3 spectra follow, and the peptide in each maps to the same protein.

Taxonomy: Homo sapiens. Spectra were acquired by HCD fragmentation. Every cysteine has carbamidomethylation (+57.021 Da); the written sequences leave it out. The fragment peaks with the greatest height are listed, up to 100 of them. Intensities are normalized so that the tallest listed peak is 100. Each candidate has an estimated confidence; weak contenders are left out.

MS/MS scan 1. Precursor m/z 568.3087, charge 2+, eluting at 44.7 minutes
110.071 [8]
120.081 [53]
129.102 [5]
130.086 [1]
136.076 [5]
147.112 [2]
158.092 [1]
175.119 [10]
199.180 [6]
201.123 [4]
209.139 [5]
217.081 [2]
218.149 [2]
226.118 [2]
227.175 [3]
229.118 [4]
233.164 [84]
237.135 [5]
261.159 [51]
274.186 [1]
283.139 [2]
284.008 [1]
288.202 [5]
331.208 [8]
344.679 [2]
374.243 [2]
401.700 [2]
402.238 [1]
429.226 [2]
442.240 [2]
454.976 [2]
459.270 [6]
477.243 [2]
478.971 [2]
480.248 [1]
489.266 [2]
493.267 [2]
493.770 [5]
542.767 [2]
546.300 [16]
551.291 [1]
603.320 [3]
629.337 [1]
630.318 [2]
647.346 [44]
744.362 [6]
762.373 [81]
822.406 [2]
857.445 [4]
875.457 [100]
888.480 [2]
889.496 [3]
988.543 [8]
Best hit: FLIDTSQGVR
Assignment confidence: 99%
Other contenders: none close
Annotated peaks: imm F at 120.081 | y1-NH3 at 158.092 | y1 at 175.119 | internal-LI-CO at 199.180 | internal-ID-CO at 201.123 | internal-DT at 217.081 | internal-LI at 227.175 | internal-ID at 229.118 | a2 at 233.164 | b2 at 261.159 | y2 at 274.186 | y3 at 331.208 | b3 at 374.243 | y8-H2O 2+ at 429.226 | y4-NH3 at 442.240 | y4 at 459.270 | b4 at 489.266 | y5 at 546.300 | y6-H2O at 629.337 | y6-NH3 at 630.318 | y6 at 647.346 | y7-H2O at 744.362 | y7 at 762.373 | y8-H2O at 857.445 | y8 at 875.457 | y9 at 988.543

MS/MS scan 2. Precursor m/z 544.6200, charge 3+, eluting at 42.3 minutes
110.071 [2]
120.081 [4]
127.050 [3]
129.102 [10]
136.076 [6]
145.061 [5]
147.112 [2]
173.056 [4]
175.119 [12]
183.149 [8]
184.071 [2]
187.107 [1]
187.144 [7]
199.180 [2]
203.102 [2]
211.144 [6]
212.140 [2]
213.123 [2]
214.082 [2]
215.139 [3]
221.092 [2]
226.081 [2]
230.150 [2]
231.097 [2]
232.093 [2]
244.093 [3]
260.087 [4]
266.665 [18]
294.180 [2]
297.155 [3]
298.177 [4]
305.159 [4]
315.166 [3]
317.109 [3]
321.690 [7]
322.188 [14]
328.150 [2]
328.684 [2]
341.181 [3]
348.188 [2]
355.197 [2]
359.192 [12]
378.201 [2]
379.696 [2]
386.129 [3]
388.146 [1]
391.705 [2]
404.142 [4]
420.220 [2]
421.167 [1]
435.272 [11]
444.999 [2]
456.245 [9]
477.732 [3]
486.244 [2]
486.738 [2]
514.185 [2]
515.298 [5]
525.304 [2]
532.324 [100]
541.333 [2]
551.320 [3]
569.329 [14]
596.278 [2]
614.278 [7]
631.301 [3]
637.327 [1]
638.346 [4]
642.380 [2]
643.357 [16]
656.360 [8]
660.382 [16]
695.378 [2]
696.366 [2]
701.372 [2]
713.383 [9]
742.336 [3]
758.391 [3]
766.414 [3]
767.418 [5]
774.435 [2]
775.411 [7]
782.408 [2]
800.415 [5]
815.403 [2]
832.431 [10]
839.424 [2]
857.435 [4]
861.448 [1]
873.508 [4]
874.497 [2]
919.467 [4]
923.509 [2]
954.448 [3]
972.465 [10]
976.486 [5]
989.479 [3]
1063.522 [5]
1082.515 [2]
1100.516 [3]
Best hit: KTEPLSGSGDQPLFR
Assignment confidence: 99%
Other contenders: none close
Annotated peaks: imm F at 120.081 | internal-SG-H2O at 127.050 | internal-SG at 145.061 | internal-GD at 173.056 | y1 at 175.119 | internal-PL-CO at 183.149 | internal-TE-CO at 203.102 | internal-PL at 211.144 | b2-H2O at 212.140 | b2-NH3 at 213.123 | internal-SGS-H2O at 214.082 | b2 at 230.150 | internal-TE at 231.097 | internal-SGS at 232.093 | internal-DQ at 244.093 | internal-SGD at 260.087 | y4 2+ at 266.665 | internal-PLS at 298.177 | y2-NH3 at 305.159 | internal-GSGD at 317.109 | y2 at 322.188 | internal-TEP at 328.150 | b6 2+ at 328.684 | b3-H2O at 341.181 | b7-H2O 2+ at 348.188 | internal-PLSG at 355.197 | b3 at 359.192 | y6-NH3 2+ at 379.696 | internal-SGDQ at 388.146 | b8-H2O 2+ at 391.705 | b9-H2O 2+ at 420.220 | y3 at 435.272 | b4 at 456.245 | b10-H2O 2+ at 477.732 | b10 2+ at 486.738 | y4-NH3 at 515.298 | y4 at 532.324 | a5 at 541.333 | b5-H2O at 551.320 | b5 at 569.329 | y12 2+ at 637.327 | b6-H2O at 638.346 | y5-NH3 at 643.357 | b6 at 656.360 | y5 at 660.382 | b7-H2O at 695.378 | b7 at 713.383 | y6 at 775.411 | b8-H2O at 782.408 | b8 at 800.415 | y7-NH3 at 815.403 | y7 at 832.431 | b9-H2O at 839.424 | b9 at 857.435 | y8 at 919.467 | b10-H2O at 954.448 | b10 at 972.465 | y9 at 976.486 | y10 at 1063.522 | b11-H2O at 1082.515 | b11 at 1100.516

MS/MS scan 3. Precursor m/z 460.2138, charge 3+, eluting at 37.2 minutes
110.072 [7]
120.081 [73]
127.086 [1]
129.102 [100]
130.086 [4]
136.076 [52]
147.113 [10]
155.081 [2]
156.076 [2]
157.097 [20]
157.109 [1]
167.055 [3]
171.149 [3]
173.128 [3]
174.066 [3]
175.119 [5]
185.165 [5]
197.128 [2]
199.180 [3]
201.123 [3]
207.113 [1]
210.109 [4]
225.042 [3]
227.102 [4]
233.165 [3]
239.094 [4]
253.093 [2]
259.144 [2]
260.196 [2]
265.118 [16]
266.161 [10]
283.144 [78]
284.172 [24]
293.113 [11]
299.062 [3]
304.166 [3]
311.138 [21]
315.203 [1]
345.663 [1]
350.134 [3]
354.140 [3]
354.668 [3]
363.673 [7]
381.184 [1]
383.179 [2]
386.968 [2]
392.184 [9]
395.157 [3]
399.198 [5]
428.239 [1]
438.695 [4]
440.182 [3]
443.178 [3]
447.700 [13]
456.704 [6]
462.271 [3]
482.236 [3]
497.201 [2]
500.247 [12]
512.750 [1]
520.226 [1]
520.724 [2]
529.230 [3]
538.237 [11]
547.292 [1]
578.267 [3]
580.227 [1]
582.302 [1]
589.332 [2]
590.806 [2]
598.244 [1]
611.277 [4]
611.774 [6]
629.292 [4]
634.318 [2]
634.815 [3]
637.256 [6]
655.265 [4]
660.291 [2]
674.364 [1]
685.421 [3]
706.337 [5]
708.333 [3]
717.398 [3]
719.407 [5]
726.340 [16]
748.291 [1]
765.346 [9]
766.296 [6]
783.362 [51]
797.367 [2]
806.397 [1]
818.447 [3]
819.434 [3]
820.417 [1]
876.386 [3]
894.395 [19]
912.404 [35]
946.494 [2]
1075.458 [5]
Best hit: GVFYEGPETDHK
Assignment confidence: 99%
Other contenders: none close
Annotated peaks: imm H at 110.072 | imm F at 120.081 | internal-GP-CO at 127.086 | a2 at 129.102 | y1-NH3 at 130.086 | imm Y at 136.076 | y1 at 147.113 | internal-GP at 155.081 | b2 at 157.097 | internal-PE at 227.102 | internal-DH at 253.093 | internal-YE-CO at 265.118 | y2-H2O at 266.161 | internal-FY-CO at 283.144 | y2 at 284.172 | internal-YE at 293.113 | b3 at 304.166 | internal-FY at 311.138 | internal-YEG at 350.134 | internal-TDH at 354.140 | y6-H2O 2+ at 354.668 | y6 2+ at 363.673 | y3-H2O at 381.184 | y7-H2O 2+ at 383.179 | y7 2+ at 392.184 | y3 at 399.198 | internal-FYE at 440.182 | internal-PETD at 443.178 | y8-H2O 2+ at 447.700 | y8 2+ at 456.704 | y4-H2O at 482.236 | internal-FYEG at 497.201 | y4 at 500.247 | y9-H2O 2+ at 529.230 | y9 2+ at 538.237 | y5-H2O at 611.277 | y10 2+ at 611.774 | y5 at 629.292 | y6-H2O at 708.333 | y6 at 726.340 | y7-H2O at 765.346 | y7 at 783.362 | y8-H2O at 894.395 | y8 at 912.404 | y9 at 1075.458

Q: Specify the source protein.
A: Transmembrane emp24 domain-containing protein 6 (TMED6, Q8WW62).

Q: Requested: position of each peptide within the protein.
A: KTEPLSGSGDQPLFR (23-37), FLIDTSQGVR (94-103), GVFYEGPETDHK (137-148).

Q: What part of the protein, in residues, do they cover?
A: The protein has 240 residues and they cover 37 of them (15%).